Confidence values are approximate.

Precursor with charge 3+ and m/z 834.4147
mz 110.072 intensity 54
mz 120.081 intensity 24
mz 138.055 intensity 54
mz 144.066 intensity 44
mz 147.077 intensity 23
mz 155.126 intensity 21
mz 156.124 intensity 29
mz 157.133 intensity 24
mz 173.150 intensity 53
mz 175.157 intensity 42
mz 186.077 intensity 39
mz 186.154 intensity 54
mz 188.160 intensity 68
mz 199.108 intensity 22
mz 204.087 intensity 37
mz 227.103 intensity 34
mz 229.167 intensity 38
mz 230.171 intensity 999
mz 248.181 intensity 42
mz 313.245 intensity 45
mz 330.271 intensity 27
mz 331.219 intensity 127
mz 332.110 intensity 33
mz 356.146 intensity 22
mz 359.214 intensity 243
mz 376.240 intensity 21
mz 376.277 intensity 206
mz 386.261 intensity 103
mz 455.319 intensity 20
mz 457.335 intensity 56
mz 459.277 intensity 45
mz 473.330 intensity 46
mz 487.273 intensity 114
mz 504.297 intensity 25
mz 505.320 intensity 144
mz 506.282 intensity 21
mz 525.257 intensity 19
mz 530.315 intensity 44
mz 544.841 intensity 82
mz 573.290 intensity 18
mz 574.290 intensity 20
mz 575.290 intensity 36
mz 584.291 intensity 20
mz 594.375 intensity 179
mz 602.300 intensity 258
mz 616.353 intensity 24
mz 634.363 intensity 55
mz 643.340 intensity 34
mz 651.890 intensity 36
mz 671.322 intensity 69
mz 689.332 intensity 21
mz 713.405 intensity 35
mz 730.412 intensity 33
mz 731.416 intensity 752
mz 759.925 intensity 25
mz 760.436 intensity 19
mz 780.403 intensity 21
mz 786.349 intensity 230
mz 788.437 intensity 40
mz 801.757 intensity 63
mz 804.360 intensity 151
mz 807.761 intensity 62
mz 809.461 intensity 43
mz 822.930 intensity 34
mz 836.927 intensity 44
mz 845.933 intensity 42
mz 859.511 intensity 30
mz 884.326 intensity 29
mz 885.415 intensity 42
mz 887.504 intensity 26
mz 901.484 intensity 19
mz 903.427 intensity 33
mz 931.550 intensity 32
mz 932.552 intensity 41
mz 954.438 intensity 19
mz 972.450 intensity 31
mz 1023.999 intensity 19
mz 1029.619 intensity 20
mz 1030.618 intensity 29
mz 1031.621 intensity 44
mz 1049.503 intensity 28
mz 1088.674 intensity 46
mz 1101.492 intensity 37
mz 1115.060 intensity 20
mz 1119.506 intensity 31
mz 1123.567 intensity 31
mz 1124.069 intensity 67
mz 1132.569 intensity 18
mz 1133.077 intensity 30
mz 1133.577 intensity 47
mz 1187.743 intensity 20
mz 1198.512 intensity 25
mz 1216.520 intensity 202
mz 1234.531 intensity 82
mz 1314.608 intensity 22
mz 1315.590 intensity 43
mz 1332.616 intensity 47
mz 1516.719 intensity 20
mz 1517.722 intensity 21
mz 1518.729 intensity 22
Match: (tmt)-EQDSDVS(ph)EDVK(tmt)PEEK(tmt) (prob. 60%); (tmt)-EQDS(ph)DVSEDVK(tmt)PEEK(tmt) (prob. 40%)
These differ only in where the modification sits.
From protein: SWI/SNF complex subunit SMARCC1 (Smarcc1, P97496); Position in protein: 818-832
Interpreted peaks, taking the likeliest candidate:
| m/z | ion |
|---|---|
| 199.108 | internal-PE-CO |
| 227.103 | internal-PE |
| 230.171 | whole tag |
| 331.219 | a1 |
| 356.146 | internal-PEE |
| 359.214 | b1 |
| 376.277 | y1 |
| 455.319 | internal-K(tmt)P |
| 457.335 | internal-VK(tmt) |
| 459.277 | a2 |
| 487.273 | b2 |
| 505.320 | y2 |
| 544.841 | y5(2+) |
| 584.291 | b3-H2O |
| 594.375 | y6(2+) |
| 602.300 | b3 |
| 616.353 | y3-H2O |
| 634.363 | y3 |
| 651.890 | y7(2+) |
| 671.322 | b4-H2O |
| 689.332 | b4 |
| 713.405 | y4-H2O |
| 731.416 | y4 |
| 786.349 | b5-H2O |
| 801.757 | parent-H3PO4(3+) |
| 804.360 | b5 |
| 836.927 | b11-H3PO4(2+) |
| 885.415 | b6-H2O |
| 901.484 | y12-H3PO4(2+) |
| 903.427 | b6 |
| 972.450 | b7-H3PO4 |
| 1088.674 | y5 |
| 1101.492 | b8-H3PO4 |
| 1187.743 | y6 |
| 1216.520 | b9-H3PO4 |
| 1315.590 | b10-H3PO4 |

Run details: This one is from Mus musculus. Recorded for this sample: strain: C57BL/6J; material: pancreatic islets.